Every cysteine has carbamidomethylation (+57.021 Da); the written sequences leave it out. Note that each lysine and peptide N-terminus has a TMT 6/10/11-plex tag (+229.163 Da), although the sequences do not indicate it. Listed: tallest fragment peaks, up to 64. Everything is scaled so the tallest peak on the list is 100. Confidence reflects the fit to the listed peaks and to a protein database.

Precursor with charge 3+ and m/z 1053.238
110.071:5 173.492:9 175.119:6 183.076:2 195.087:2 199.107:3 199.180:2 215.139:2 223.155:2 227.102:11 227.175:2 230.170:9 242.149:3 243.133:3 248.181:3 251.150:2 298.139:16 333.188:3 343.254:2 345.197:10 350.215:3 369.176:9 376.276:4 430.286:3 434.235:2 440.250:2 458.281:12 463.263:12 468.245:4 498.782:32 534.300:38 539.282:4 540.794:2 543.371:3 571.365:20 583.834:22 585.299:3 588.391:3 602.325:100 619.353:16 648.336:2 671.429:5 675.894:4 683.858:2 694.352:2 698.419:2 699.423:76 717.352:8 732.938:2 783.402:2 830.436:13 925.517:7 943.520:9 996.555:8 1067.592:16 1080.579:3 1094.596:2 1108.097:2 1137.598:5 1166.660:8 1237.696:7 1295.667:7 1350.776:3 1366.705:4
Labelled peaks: 175.12 is y1; 333.19 is y3; 434.24 is y4; 602.33 is y6; 717.35 is y7; 830.44 is y8; 943.52 is y9; 1080.58 is y10; 540.79 is y10++; 1137.60 is y11; 1295.67 is y13; 648.34 is y13++; 1366.71 is y14; 683.86 is y14++; 783.40 is y16++; 345.20 is b1; 458.28 is b2; 571.37 is b3; 699.42 is b4; 925.52 is b6; 996.56 is b7; 1067.59 is b8; 1166.66 is b9; 1237.70 is b10; 1350.78 is b11; 1108.10 is b20++; 585.30 is y6-NH3; 430.29 is a2; 543.37 is a3; 671.43 is a4; 195.09 is internal GH; 199.11 is internal PE-CO; 199.18 is internal LL-CO; 215.14 is internal LE-CO; 223.16 is internal HI-CO; 227.10 is internal PE; 227.18 is internal LL; 242.15 is internal LQ; 243.13 is internal LE; 251.15 is internal HI; 298.14 is internal PEA; 369.18 is internal PEAA; 468.25 is internal LQPE; 539.28 is internal PEAAVA; 110.07 is imm. H; 230.17 is cleaved tag
Proposed sequence: DLLQPEAAVALLEAQAGTGHIIDPATSAR (prob. 0.99)
Elemental formula: C135[13C]4H230N37[15N]O45; Theoretical neutral mass: 3156.6982 Da; Share of listed intensity explained: 73%; Cleavages seen: 22 of 28; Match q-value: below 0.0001; Measured neutral mass: 3156.692 Da

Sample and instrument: The sample analysed here came from Sus scrofa domesticus. Recorded for this sample: strain: Large White; material: myocardial tissue. The peptides result from digestion with trypsin. Mass spectrometer: Orbitrap Fusion. Fragmentation method: HCD.